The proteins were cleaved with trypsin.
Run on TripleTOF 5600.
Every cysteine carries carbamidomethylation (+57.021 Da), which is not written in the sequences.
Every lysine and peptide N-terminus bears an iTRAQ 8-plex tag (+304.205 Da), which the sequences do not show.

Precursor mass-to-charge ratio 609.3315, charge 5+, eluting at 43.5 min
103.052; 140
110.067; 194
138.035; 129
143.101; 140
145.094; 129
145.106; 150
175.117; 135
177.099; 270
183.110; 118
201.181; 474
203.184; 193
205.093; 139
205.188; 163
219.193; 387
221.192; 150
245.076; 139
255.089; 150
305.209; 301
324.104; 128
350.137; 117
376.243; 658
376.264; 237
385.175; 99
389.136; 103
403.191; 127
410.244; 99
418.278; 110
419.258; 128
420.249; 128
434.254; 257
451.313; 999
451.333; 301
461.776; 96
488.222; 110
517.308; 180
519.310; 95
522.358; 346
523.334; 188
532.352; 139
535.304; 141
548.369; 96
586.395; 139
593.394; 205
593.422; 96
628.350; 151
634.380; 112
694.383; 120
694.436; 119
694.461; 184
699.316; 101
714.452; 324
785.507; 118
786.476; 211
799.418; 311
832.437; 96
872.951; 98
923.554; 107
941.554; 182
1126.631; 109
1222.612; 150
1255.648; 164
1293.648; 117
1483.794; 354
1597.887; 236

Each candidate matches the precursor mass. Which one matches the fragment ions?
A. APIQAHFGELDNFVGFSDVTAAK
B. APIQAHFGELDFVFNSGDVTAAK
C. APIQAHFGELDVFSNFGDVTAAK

Selected: A, APIQAHFGELDNFVGFSDVTAAK. Matched b and y ions per candidate: 14 for A, 12 for B and 12 for C.

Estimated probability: 0.99
Peak annotations: {"y1+": 451.313, "y2+": 522.358, "y3+": 593.394, "y4+": 694.436, "b1+": 376.243, "b3+": 586.395, "b4+": 714.452, "b6++": 461.776, "b7++": 535.304, "b8+": 1126.631, "b9++": 628.350, "b11+": 1483.794, "b12++": 799.418, "b13++": 872.951, "internal FSD": 350.137}